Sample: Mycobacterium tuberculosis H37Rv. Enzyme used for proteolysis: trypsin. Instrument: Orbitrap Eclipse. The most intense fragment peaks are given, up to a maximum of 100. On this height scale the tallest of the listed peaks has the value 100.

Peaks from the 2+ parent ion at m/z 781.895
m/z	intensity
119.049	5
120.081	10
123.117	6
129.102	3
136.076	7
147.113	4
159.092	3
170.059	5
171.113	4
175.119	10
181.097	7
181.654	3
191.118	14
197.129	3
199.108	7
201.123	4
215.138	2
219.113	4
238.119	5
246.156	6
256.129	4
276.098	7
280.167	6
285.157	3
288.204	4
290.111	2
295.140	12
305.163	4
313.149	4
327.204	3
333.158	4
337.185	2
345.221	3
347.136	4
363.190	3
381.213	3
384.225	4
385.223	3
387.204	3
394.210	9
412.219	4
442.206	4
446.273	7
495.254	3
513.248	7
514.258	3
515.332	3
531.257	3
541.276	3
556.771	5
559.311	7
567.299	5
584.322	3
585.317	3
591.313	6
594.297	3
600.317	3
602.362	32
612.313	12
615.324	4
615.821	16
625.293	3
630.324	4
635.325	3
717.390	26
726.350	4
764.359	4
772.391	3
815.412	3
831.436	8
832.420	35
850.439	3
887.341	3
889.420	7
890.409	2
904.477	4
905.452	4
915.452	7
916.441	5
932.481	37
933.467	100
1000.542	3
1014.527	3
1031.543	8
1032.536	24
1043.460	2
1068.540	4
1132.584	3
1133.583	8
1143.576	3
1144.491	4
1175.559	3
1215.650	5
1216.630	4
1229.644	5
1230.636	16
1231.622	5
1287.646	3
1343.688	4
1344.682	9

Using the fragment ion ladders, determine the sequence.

Precursor: m/z 781.895; charge: 2+; neutral mass: 1561.775 Da.

y series, C-terminal end first, starting from the mass of water plus a proton (19.018):
y1 175.119: +156.101 = R
y2 246.156: +71.037 = A
y3 345.221: +99.065 = V
y4 446.273: +101.052 = T
y ion 602.362: +156.089 = a gap, perhaps R, or G + V
y ion 717.390: +115.028 = D
y ion 832.420: +115.030 = a gap consistent with D
y ion 933.467: +101.047 = T
y ion 1032.536: +99.069 = V
y ion 1133.583: +101.047 = T
y ion 1230.636: +97.053 = P
y ion 1287.646: +57.010 = G
y ion 1344.682: +57.036 = G
Whole peptide (MH+) minus the last y ion: 218.10 = a gap, perhaps A + F

b series (read from the N-terminus; start 1.007, a proton):
b2 219.113: +218.106 = a gap, perhaps A + F
b ion 333.158: +114.045 = a gap consistent with N, or G + G
b ion 531.257: +198.099 = a gap, perhaps P + T
b ion 630.324: +99.067 = V

Result: (218.106 Da)GGPTVT(115.030 Da)D(156.089 Da)TVAR, incomplete where a mass is shown.

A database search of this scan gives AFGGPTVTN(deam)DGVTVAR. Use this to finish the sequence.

218.106 = AF (calculated 218.106)
115.030 = N(deam) (calculated 115.027)
156.089 = GV (calculated 156.090)
Peptide mass: 1561.774 Da (calculated).

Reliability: secure, 98%
Explained peaks: 933.467 = y9, 832.420 = y8, 602.362 = y6, 717.390 = y7, 1032.536 = y10, 1230.636 = y12, 615.821 = y12^2, 191.118 = a2, 612.313 = b7-H2O, 120.081 = Imm-F, 175.119 = y1, 1344.682 = y14, 1133.583 = y11, 513.248 = b6-H2O, 199.108 = int. PT, 181.097 = int. PT-H2O, 446.273 = y4, 915.452 = y9-H2O, 246.156 = y2, 238.119 = int. GPT-H2O, 916.441 = y9-NH3, 567.299 = y11^2, 630.324 = b7, 256.129 = int. GPT, 201.123 = int. TV, 219.113 = b2, 171.113 = int. VA, 313.149 = int. GGPT, 333.158 = b4, 305.163 = a4, 531.257 = b6, 1287.646 = y13, 635.325 = y13-H2O^2, 1014.527 = y10-H2O, 345.221 = y3